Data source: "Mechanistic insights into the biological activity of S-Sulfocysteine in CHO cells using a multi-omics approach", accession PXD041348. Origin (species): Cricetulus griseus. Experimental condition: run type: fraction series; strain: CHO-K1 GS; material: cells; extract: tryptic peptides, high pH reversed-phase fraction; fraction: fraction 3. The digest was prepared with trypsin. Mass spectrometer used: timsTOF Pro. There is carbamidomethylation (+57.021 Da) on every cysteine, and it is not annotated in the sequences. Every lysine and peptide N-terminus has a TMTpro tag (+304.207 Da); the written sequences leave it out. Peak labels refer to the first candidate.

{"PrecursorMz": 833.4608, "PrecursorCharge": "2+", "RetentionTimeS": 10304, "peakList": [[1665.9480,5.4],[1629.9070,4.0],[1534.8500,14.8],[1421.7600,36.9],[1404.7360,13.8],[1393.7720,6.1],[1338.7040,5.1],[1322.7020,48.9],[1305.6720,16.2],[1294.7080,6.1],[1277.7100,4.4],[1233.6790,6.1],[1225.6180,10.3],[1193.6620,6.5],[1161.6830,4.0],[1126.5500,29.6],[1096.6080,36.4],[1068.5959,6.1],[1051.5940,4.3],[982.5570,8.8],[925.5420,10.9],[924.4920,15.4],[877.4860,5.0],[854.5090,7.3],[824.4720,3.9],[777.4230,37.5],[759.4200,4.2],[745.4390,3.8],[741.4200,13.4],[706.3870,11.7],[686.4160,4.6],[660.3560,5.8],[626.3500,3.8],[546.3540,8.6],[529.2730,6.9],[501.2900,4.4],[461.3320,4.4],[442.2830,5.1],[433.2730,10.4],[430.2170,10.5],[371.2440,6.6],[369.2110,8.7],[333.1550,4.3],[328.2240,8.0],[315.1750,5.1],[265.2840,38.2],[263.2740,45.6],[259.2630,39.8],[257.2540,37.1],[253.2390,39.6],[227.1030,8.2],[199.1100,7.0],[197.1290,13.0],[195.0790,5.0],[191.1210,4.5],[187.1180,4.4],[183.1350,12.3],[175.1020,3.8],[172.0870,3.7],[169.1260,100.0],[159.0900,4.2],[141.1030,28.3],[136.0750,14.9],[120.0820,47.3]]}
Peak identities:
y3	328.2240
b1	433.2730
b2	546.3540
b3	706.3870
b4	777.4230
b5	924.4920
b7	1126.5500
b8	1225.6180
b9	1338.7040
b4-H2O	759.4200
imm(F)	120.0820
Proposed sequence: QICAFSDVLPVL
Confidence in the match: 99%
Alternatives: nothing close
Modified residues: only the fixed ones
Elemental formula: C70[13C]7H125N15[15N]2O21S
Share of listed intensity explained: 20%
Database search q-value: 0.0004
Protein match: Protein AAR2 homolog (Aar2, G3GXV6)
Residues: 154-165
Observed mass: 1664.907 Da
Specificity: one end was not made by the enzyme